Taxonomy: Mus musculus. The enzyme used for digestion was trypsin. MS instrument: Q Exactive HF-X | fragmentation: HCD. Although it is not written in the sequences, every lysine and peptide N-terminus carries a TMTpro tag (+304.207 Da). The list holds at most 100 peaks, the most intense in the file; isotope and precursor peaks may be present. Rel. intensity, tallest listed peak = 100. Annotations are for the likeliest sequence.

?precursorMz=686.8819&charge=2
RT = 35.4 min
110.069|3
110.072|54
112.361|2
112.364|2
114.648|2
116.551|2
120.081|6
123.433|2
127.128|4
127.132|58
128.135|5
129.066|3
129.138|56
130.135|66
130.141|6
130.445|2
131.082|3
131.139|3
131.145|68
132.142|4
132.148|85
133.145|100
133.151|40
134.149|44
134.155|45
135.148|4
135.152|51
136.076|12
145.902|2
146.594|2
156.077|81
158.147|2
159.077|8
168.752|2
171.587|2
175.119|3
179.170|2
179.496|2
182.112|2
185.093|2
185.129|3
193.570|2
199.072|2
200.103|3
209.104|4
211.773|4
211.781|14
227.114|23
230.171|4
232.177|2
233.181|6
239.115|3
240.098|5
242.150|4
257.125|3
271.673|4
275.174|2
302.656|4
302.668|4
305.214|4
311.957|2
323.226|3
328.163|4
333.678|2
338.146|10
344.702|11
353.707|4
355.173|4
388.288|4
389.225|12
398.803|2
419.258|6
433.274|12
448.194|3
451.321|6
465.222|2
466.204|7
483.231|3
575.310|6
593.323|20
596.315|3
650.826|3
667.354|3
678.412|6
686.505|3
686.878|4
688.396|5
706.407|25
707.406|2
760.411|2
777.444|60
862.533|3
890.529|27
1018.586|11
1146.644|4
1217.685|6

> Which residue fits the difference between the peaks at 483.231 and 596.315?
Subtraction gives 113.084, which matches the residue mass of leucine or isoleucine (L/I) (113.084).

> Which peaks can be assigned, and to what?
156.077 y1 +H, 227.114 y2 +A, 355.173 y3 +Q, 483.231 y4 +Q, 596.315 y5 +L, 667.354 y6 +A, 419.258 b1 +N, 593.323 b3 +SS, 706.407 b4 +L, 777.444 b5 +A, 890.529 b6 +L, 1018.586 b7 +Q, 1146.644 b8 +Q, 1217.685 b9 +A, 209.104 y2-H2O, 338.146 y3-NH3, 465.222 y4-H2O, 466.204 y4-NH3, 575.310 b3-H2O, 760.411 b5-NH3, 678.412 a4, 862.533 a6, 686.878 prec^2, 185.129 int. LA, 200.103 int. QA, 242.150 int. LQ, 257.125 int. QQ, 328.163 int. QQA, 110.072 Imm-H, 305.214 whole tag, 127.128 tag reporter, 127.132 tag reporter, 128.135 tag reporter, 129.138 tag reporter, 130.135 tag reporter, 130.141 tag reporter, 131.139 tag reporter, 131.145 tag reporter, 132.142 tag reporter, 132.148 tag reporter, 133.145 tag reporter, 133.151 tag reporter, 134.149 tag reporter, 134.155 tag reporter, 135.148 tag reporter, 135.152 tag reporter, 707.406 b4 M+1

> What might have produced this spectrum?
NSSLALQQAH - 99%

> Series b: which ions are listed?
b1, b3, b4, b5, b6, b7, b8 and b9.

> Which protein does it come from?
Huntingtin (Htt, P42859), residues 599 to 608.